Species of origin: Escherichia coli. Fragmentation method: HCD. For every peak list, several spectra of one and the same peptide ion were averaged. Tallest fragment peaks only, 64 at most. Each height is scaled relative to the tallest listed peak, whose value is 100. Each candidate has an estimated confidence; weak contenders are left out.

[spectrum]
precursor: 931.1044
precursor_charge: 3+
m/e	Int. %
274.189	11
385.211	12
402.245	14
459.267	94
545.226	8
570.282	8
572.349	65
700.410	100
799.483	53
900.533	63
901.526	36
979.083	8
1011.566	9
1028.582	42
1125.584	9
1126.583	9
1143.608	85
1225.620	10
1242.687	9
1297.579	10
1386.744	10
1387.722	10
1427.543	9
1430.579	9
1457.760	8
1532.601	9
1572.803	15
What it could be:
1) GEVVNAAC(gsh)AVDAGSVDQTVQLGQVR (99%)
PTMs: glutathionylation on C8
Molecular formula: C112H187N35O44S2
Organism: Escherichia coli
Order not shown by the fragments: G1-V4, N5-A6, A7-V10, G13-S14, V24-R25
Labelled peaks: 274.19: y(2), 385.21: b(4), 402.25: y(3), 459.27: y(4), 570.28: b(6), 572.35: y(5), 700.41: y(6), 799.48: y(7), 900.53: y(8), 901.53: y(8) 13C, 1011.57: y(9)-NH3, 1028.58: y(9), 1125.58: y(10)-H2O, 1126.58: y(10)-NH3, 1143.61: y(10), 1225.62: y(11)-NH3, 1242.69: y(11), 1386.74: y(13), 1457.76: y(14), 1532.60: b(14)-NH3, 1572.80: y(15)